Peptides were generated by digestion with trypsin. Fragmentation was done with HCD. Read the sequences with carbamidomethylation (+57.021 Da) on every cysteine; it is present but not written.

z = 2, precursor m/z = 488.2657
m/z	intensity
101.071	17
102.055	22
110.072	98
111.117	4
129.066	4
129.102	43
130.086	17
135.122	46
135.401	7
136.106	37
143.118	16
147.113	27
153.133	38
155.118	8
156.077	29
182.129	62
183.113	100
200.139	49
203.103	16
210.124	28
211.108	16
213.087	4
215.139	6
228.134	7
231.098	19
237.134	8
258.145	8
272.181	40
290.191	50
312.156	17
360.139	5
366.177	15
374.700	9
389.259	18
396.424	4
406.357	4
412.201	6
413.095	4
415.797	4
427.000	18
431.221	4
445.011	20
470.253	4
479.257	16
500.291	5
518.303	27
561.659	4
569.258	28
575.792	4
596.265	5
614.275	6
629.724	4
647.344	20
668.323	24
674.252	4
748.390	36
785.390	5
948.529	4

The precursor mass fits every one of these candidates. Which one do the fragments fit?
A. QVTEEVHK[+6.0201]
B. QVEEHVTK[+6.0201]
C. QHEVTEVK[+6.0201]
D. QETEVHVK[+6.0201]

The answer is A. Matched fragment ions of the b and y series: 9 for A, 5 for B, 2 for C and 3 for D.

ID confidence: 99%
Labelled peaks:
153.133,y1
290.191,y2
389.259,y3
518.303,y4
647.344,y5
748.390,y6
374.700,y6^2
228.134,b2
412.201,b7^2
135.122,y1-H2O
136.106,y1-NH3
272.181,y2-H2O
500.291,y4-H2O
210.124,b2-H2O
211.108,b2-NH3
312.156,b3-NH3
569.258,b5-H2O
668.323,b6-H2O
101.071,a1
200.139,a2
479.257,p-H2O^2
203.103,int(TE-CO)
213.087,int(TE-H2O)
231.098,int(TE)
237.134,int(VH)
360.139,int(TEE)
366.177,int(EVH)
102.055,immonium E
110.072,immonium H